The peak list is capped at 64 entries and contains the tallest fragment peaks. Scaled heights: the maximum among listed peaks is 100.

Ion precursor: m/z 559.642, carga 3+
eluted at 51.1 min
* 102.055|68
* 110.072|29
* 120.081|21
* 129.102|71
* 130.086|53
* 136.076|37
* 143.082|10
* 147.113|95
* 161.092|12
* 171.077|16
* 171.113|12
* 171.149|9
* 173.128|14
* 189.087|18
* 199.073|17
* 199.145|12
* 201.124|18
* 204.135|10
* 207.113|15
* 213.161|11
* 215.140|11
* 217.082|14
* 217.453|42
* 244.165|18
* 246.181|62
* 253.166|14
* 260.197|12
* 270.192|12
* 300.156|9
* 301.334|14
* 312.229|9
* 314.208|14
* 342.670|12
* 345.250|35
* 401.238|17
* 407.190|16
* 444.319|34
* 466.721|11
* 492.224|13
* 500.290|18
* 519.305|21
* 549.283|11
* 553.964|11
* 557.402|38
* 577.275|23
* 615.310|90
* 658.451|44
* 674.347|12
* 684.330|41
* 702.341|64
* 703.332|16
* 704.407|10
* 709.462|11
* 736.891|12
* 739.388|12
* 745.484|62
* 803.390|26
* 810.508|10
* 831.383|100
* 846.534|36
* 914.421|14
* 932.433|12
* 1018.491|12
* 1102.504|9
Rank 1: IRTEDSETSTLVVVK, 0.99
Intensity explained: 75%
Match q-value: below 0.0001
Protein match: Prolyl endopeptidase-like (Prepl, Q8C167)
Protein's organism: Mus musculus
Order taken from the database: I1-R2, T3-D5
Peak assignments: 831.38 [b7], 147.11 [y1], 615.31 [b5], 129.10 [y1-18], 102.06 [immonium E], 702.34 [b6], 745.48 [y7], 246.18 [y2], 130.09 [y1-17], 658.45 [y6], 684.33 [b6-18], 557.40 [y5], 846.53 [y8], 345.25 [y3], 444.32 [y4], 803.39 [a7], 189.09 [internal TS], 199.07 [internal SE-18], 401.24 [internal STLV], 171.08 [internal TS-18], 407.19 [b7-18^2], 217.08 [internal SE], 173.13 [y3^2], 253.17 [b2-17], 314.21 [internal TLV], 914.42 [b8-18], 199.15 [internal VV], 932.43 [b8], 161.09 [internal TS-28], 270.19 [b2], 674.35 [a6], 342.67 [b6-18^2], 466.72 [b8^2], 215.14 [internal TL], 213.16 [internal LV], 553.96 [prec-17^3], 312.23 [internal LVV], 1102.50 [b10-18], 171.15 [internal VV-28]

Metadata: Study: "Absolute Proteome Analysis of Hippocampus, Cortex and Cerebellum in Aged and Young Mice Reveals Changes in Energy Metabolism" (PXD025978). The specimen is from Mus musculus. Conditions of this sample: strain: C57BL/10J; extract: SDS lysate, MED FASP LysC and trypsin digest. The proteins were cleaved with trypsin. Mass spectrometer: Q Exactive HF. Fragmentation method: HCD.